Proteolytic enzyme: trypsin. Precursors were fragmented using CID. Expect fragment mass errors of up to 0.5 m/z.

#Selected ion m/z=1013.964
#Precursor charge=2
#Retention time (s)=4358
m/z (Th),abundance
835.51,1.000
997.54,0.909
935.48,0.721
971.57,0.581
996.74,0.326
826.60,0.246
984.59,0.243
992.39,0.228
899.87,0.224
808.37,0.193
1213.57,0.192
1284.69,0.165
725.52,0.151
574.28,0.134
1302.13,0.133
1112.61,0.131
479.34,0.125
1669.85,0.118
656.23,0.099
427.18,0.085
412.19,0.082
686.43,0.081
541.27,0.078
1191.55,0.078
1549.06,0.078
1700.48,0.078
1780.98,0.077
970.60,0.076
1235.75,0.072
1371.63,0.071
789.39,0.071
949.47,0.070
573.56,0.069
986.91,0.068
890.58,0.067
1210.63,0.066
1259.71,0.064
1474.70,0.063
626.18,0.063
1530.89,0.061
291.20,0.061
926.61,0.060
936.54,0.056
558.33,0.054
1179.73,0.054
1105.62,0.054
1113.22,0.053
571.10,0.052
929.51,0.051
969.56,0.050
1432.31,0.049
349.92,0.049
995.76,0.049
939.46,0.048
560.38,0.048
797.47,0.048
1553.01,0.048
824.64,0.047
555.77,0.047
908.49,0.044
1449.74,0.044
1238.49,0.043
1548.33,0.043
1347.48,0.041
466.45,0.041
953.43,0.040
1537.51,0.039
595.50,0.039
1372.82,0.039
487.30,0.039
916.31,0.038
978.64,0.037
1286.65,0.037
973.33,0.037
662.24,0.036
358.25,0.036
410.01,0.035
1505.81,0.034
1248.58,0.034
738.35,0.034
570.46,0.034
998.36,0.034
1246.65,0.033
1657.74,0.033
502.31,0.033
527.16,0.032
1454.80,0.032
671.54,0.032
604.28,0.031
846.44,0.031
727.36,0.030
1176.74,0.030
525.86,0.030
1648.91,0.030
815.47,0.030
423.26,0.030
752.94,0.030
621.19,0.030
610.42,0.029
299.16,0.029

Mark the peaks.
291.20 = y3 +SGK | 479.34 = y5 +TS | 725.52 = y7 +FV | 824.64 = y8 +V | 984.59 = y9 +C[Carbamidomethyl] | 1112.61 = y10 +Q | 1213.57 = y11 +T | 1284.69 = y12 +A | 1371.63 = y13 +S | 686.43 = y13²⁺ | 1669.85 = y16 +PNS | 835.51 = y16²⁺ | 899.87 = y17²⁺ +E | 935.48 = y18²⁺ +A | 358.25 = b3 +[Carbamyl]-NAE | 656.23 = b6 +PNS | 1449.74 = b13 | 560.38 = y6-H2O | 826.60 = y16-H2O²⁺ | 1780.98 = y17-H2O | 797.47 = b8-NH3 | 427.18 = a4 | 541.27 = a5 | 1372.82 = y13 iso1

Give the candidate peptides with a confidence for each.
#1 [Carbamyl]-NAEPNSSATQC[Carbamidomethyl]VFVTSSGK: fairly high, 90%

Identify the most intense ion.
Peak m/z 835.51 -> y16²⁺: the last 16 residues (PNSSATQCVFVTSSGK), charge 2+.

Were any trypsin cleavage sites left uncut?
None were missed.